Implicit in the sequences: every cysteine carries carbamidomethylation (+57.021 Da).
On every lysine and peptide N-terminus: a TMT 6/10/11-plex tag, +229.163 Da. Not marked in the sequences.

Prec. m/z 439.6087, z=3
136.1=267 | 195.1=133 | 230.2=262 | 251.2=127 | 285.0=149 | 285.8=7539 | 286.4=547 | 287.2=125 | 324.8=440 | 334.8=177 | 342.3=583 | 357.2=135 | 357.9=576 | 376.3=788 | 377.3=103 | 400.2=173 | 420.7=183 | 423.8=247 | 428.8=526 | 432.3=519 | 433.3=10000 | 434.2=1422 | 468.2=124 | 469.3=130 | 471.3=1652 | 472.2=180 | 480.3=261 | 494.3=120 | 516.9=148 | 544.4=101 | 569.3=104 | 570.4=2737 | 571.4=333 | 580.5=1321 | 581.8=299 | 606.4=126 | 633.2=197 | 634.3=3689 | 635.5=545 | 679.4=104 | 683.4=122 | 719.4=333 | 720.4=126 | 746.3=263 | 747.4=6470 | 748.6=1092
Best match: GLAYLHGK, almost certain, 99%
Modifications: only the fixed ones
Theoretical neutral mass: 1315.8018 Da
Error: +1.9 ppm
Matched intensity: 82%
Bonds covered: 5 of 7
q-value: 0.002
Marked peaks: 433.3 = y2, 285.8 = y3 2+, 747.4 = b5, 634.3 = b4, 570.4 = y3, 471.3 = b3 or b7 2+, 434.2 = y2 iso1, 748.6 = b5 iso1, 376.3 = y1, 342.3 = y4 2+, 635.5 = b4 iso1, 571.4 = y3 iso1, 136.1 = imm. Y, 423.8 = y5 2+, 683.4 = y4, 377.3 = y1 iso1

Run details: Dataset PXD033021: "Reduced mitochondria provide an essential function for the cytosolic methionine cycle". Sample species: Paratrimastix pyriformis. Recorded for this sample: material: cells; tmt channels: differential centrifugation subcellular fractions (LOPIT). Digestion enzyme: trypsin. Fragmentation: CID; instrument: Orbitrap Fusion. Fragments were measured at unit resolution, so match them within 0.5 m/z.